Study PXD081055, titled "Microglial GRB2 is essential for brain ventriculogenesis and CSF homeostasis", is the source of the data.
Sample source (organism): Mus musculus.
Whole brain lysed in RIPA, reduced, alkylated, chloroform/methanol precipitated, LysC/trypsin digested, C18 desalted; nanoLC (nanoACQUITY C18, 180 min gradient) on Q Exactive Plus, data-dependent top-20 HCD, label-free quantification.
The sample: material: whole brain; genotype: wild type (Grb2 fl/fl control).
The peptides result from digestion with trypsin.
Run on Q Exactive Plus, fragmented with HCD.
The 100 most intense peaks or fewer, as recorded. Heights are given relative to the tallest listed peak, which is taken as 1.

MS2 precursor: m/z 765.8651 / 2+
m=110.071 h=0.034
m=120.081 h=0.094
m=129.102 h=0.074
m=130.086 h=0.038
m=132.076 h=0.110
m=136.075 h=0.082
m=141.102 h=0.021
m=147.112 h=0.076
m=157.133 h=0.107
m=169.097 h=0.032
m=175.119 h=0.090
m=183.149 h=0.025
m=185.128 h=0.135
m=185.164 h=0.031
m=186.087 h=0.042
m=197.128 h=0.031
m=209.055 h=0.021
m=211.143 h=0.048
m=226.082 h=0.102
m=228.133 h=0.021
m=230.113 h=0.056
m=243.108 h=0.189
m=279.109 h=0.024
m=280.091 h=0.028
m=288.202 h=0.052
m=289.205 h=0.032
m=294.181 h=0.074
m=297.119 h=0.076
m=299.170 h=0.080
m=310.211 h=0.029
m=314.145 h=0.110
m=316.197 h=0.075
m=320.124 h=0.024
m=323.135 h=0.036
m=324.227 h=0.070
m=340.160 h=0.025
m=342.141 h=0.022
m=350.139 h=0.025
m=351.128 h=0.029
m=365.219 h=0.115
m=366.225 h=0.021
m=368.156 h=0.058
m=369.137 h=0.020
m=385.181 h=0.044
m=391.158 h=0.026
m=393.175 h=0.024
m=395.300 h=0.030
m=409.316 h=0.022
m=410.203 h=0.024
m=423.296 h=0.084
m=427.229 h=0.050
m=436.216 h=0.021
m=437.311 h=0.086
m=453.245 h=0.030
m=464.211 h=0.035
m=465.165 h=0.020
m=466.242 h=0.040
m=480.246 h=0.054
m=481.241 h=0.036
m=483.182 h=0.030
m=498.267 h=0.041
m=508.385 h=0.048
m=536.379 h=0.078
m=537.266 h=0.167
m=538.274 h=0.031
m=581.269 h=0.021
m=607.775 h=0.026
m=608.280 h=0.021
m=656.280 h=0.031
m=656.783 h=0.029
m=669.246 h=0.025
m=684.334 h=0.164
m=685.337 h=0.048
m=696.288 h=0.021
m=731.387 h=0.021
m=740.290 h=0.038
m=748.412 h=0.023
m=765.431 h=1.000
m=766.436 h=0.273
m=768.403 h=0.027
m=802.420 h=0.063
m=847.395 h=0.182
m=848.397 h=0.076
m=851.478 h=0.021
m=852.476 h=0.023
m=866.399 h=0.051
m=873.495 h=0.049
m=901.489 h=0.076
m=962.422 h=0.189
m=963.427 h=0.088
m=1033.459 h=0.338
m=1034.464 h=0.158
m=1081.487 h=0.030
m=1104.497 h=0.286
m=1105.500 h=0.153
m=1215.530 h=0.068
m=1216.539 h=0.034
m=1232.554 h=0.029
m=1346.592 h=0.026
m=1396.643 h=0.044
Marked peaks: 147.11 -> y1 +K | 294.18 -> y2 +F | 365.22 -> y3 +A | 480.25 -> y4 +D | 537.27 -> y5 +G | 962.42 -> y8 +DYF | 1033.46 -> y9 +A | 1104.50 -> y10 +A | 1232.55 -> y11 +Q | 1346.59 -> y12 +N | 185.13 -> b2 +LA | 299.17 -> b3 +N | 427.23 -> b4 +Q | 498.27 -> b5 +A | 684.33 -> b7 +AD | 847.40 -> b8 +Y | 129.10 -> y1-H2O | 130.09 -> y1-NH3 | 1215.53 -> y11-NH3 | 607.78 -> y11-H2O²⁺ | 410.20 -> b4-NH3 | 481.24 -> b5-NH3 | 157.13 -> a2 | 186.09 -> int(AN) | 243.11 -> int(NQ) | 314.15 -> int(ANQ) | 320.12 -> int(FGD) | 385.18 -> int(ANQA) | 391.16 -> int(FGDA) | 483.18 -> int(DYFG) | 120.08 -> immonium F | 136.08 -> immonium Y | 366.23 -> y3 iso1 | 608.28 -> y11-H2O²⁺ iso1 | 685.34 -> b7 iso1 | 848.40 -> b8 iso1 | 963.43 -> y8 iso1 | 1034.46 -> y9 iso1 | 1105.50 -> y10 iso1 | 1216.54 -> y11-NH3 iso1
Best hit: LANQAADYFGDAFK (high, 99%)
Formula: C70H99N17O22
Monoisotopic mass: 1529.7151 Da
Precursor mass error: +0.4 ppm
Matched intensity: 50%
Taxon: Mus musculus